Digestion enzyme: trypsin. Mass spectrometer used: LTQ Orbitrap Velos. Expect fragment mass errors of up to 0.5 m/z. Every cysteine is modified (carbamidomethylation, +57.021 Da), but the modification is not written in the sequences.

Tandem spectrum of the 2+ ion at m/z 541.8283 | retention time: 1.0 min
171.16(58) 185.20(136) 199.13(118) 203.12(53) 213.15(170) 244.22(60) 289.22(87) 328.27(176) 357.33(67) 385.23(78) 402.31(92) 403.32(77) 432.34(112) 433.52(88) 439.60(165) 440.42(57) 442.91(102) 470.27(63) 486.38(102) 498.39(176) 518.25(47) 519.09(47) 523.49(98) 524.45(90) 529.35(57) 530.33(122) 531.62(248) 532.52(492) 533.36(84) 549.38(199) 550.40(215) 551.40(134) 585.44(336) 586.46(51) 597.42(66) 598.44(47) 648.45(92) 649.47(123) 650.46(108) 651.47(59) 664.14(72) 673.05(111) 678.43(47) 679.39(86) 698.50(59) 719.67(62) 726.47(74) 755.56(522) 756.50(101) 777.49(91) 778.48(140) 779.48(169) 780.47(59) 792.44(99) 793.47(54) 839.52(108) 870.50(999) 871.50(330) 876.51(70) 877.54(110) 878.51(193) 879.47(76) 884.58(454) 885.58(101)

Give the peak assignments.
a2	185.20
b2	213.15
y2	244.22
y3	357.33
b4	498.39
parent-18^2	532.52
y5	585.44
y5 iso1	586.46
a6	698.50
b6	726.47
b7	839.52
y7	870.50
y7 iso1	871.50

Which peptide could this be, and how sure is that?
1. VIERDLLPK, probability 0.95

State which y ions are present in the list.
y2, y3, y5 and y7.

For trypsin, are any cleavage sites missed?
Missed cleavages: 1; C-terminal to R4.